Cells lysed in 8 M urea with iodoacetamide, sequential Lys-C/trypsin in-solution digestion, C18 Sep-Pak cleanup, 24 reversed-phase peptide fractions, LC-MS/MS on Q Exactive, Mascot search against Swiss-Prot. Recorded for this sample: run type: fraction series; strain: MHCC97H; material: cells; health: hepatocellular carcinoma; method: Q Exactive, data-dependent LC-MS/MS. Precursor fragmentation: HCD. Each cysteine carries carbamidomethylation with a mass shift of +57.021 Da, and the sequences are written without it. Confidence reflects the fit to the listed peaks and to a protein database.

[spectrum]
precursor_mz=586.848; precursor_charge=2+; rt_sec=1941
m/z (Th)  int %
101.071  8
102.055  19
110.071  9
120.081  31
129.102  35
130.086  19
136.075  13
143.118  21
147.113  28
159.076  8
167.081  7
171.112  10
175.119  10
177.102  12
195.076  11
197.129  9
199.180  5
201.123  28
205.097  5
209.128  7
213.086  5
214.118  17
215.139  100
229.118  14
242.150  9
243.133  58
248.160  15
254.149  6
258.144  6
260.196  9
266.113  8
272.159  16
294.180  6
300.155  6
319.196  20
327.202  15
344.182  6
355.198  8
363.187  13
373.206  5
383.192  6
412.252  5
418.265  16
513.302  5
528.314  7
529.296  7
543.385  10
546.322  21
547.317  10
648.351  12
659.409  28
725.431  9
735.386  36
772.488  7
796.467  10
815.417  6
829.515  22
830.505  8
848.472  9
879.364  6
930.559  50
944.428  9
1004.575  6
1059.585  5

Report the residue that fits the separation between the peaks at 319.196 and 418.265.
The observed gap, 99.069, agrees with the residue mass of valine (V), 99.068.

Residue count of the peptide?
11 residues long.

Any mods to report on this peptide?
None.

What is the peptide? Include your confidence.
LETGLIQVATK
Posterior probability: 0.99

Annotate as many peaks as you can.
101.071 [immonium Q], 102.055 [immonium E], 129.102 [y1-H2O], 130.086 [y1-NH3], 143.118 [internal-GL-CO], 147.113 [y1], 159.076 [internal-TG], 171.112 [internal-GL], 215.139 [a2], 242.150 [internal-IQ], 243.133 [b2], 248.160 [y2], 254.149 [internal-TGL-H2O], 272.159 [internal-TGL], 319.196 [y3], 344.182 [b3], 383.192 [b4-H2O], 412.252 [internal-GLIQ], 418.265 [y4], 528.314 [y5-H2O], 529.296 [y5-NH3], 546.322 [y5], 659.409 [y6], 772.488 [y7], 829.515 [y8], 930.559 [y9]

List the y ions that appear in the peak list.
y1, y2, y3, y4, y5, y6, y7, y8 and y9.

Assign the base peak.
The peak at m/z 215.139 comes from a2, that is, the first 2 residues (LE), charge 1+, minus CO.

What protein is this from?
Kinectin (KTN1, Q86UP2), residues 751 to 761.